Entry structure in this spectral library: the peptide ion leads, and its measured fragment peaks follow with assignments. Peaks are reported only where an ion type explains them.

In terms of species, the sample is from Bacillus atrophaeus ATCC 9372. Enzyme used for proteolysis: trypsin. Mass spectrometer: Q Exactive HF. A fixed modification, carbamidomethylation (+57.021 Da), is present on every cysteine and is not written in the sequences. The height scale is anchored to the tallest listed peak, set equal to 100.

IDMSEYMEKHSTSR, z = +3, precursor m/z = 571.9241
136.08 = 63 (imm Y)
175.12 = 43 (y1)
201.12 = 39 (a2)
219.08 = 27 (int(MS))
229.12 = 48 (b2)
450.23 = 46 (y4)
569.77 = 30 (y9^2)
587.28 = 69 (y5)
634.28 = 23 (y10^2)
677.81 = 94 (y11^2)
715.38 = 27 (y6)
743.33 = 88 (y12^2)
800.84 = 100 (y13^2)
844.42 = 41 (y7)
975.46 = 36 (y8)
Confidence: 99%

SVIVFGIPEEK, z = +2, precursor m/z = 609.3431
86.10 = 73 (imm L/I)
120.08 = 9 (imm F)
129.10 = 8 (y1-H2O)
147.11 = 4 (y1)
159.11 = 45 (a2)
185.16 = 30 (int(VI-CO))
187.11 = 53 (b2)
213.16 = 15 (int(VI))
227.10 = 5 (int(PE))
258.14 = 7 (y2-H2O)
276.15 = 14 (y2)
300.19 = 46 (b3)
304.16 = 4 (int(VFG))
356.14 = 10 (int(PEE))
399.26 = 10 (b4)
417.25 = 4 (int(IVFG))
484.24 = 7 (y4-H2O)
502.25 = 100 (y4)
615.33 = 6 (y5)
672.35 = 29 (y6)
819.42 = 59 (y7)
918.49 = 26 (y8)
1031.57 = 9 (y9)
Confidence: 99%